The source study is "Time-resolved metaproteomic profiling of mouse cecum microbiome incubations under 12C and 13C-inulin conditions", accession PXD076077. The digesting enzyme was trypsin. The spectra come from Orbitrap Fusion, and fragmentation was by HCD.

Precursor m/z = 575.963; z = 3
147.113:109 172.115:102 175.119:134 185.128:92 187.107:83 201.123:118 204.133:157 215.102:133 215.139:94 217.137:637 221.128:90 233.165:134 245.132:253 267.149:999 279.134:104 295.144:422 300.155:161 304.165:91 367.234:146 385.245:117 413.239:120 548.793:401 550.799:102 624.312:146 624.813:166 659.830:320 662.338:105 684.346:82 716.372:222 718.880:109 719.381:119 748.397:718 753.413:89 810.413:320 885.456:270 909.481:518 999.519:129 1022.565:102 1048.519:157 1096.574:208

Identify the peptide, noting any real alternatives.
1. FFIAAQYHPEFLSR - 99%

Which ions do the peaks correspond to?
267.149: a2, 748.397: y6, 295.144: b2, 659.830: y11²⁺, 885.456: y7, 716.372: y12²⁺, 624.813: y10²⁺ 13C, 1048.519: y8, 624.312: y10²⁺, 175.119: y1

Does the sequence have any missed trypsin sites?
None were missed.

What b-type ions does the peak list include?
b2.

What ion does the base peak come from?
The peak at m/z 267.149 is the ion a2, which here means the first 2 residues (FF), charge 1+, minus CO.

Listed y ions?
y1, y6, y7, y8, y10, y11 and y12.